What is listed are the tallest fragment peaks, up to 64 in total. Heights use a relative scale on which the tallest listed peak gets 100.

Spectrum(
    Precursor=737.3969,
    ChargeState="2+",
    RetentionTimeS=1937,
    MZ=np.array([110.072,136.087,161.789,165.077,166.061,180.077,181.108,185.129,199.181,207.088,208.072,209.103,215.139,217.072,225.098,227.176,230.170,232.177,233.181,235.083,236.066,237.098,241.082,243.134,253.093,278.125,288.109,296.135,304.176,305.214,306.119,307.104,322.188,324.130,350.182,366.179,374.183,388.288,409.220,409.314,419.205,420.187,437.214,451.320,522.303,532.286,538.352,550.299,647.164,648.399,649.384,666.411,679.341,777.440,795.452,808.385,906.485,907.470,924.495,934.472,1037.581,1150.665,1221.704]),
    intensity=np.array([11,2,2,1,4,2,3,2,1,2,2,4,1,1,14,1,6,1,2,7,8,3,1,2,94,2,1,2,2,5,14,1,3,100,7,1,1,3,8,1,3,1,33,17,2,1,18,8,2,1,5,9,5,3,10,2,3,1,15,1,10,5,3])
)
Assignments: y1+ +K(tmtpro) at 451.320; y2+ +S at 538.352; y3+ +Q at 666.411; y4+ +E at 795.452; y5+ +E at 924.495; y6+ +L at 1037.581; y7+ +L at 1150.665; y8+ +A at 1221.704; b2+ +DH at 253.093; b3+ +A at 324.130; b4+ +L at 437.214; b5+ +L at 550.299; b6+ +E at 679.341; b7+ +E at 808.385; y3-H2O+ at 648.399; y3-NH3+ at 649.384; y4-H2O+ at 777.440; y5-H2O+ at 906.485; y5-NH3+ at 907.470; b2-H2O+ at 235.083; b3-H2O+ at 306.119; b4-H2O+ at 419.205; b5-H2O+ at 532.286; a2+ at 225.098; a3+ at 296.135; a4+ at 409.220; a5+ at 522.303; int. HA-CO at 181.108; int. AL at 185.129; int. LL-CO at 199.181; int. HA at 209.103; int. LE-CO at 215.139; int. LL at 227.176; int. LE at 243.134; int. HAL at 322.188; imm H at 110.072; cleaved tag at 305.214
Hits:
1) DHALLEEQSK(tmtpro) (confidence 99%)
Formula: C57[13C]7H105N15[15N]2O22
Calculated mass: 1472.7796 Da
Share of listed intensity explained: 87%
Bond coverage: 8 of 9
Observed mass: 1472.779 Da

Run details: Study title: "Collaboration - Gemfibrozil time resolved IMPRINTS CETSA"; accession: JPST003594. This one is from Homo sapiens. Sample details: strain: PC3; fraction: 18. The proteins had been digested by trypsin. Instrument = Q Exactive; fragmentation = HCD.